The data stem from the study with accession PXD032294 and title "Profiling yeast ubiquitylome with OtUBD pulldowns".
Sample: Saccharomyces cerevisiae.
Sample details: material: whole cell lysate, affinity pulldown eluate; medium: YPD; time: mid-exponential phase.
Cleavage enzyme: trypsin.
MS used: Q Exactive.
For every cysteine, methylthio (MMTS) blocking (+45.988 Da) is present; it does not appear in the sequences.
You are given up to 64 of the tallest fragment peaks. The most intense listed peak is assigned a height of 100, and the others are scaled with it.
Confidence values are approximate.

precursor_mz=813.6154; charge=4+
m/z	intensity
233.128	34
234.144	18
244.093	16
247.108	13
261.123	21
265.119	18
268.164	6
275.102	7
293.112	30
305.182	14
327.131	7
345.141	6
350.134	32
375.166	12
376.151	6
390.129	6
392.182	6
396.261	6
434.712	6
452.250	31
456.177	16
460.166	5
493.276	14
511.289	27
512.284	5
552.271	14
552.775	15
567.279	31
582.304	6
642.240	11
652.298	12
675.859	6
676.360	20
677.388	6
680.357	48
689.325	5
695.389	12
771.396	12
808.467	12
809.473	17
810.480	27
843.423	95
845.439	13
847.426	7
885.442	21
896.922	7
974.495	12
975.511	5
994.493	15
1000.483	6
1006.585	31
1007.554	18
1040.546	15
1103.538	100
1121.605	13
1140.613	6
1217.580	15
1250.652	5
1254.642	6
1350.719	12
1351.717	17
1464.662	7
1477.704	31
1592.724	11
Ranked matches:
1. GYEYEYDQTDPVAKDPYNPYYLDFASK [almost certain, 99%]
Modifications: none; Elemental formula: C151H203N31O50; Precursor mass error: +0.9 ppm; Share of listed intensity explained: 66%; Backbone bonds with an ion: 13 of 26; Source protein: Protein ECM21 (ECM21, P38167); Precursor neutral mass: 3250.432 Da; Stretches of unproven order: G1-E3, Y4-E5, Y6-D10, P11-K14, P16-Y17, P19-Y20, S26-K27
Peaks accounted for: 233.128 is int(PY-CO), 234.144 is y2, 244.093 is int(DQ), 261.123 is int(PY), 265.119 is int(YE-CO), 268.164 is int(PVA), 275.102 is int(YE-H2O), 293.112 is int(YE), 305.182 is y3, 327.131 is int(YY), 345.141 is int(DQT), 350.134 is b3, 375.166 is int(PYN), 376.151 is int(DPY), 392.182 is int(YLD), 396.261 is int(PVAK), 452.250 is y4, 456.177 is int(YEY), 460.166 is int(DQTD), 511.289 is int(PVAKD), 552.271 is y9++, 552.775 is y9++ iso1, 567.279 is y5, 642.240 is b5, 652.298 is int(PYYLD), 680.357 is y6, 843.423 is y7, 994.493 is y17++, 1103.538 is y9, 1217.580 is y10, 1477.704 is y12, 1592.724 is y13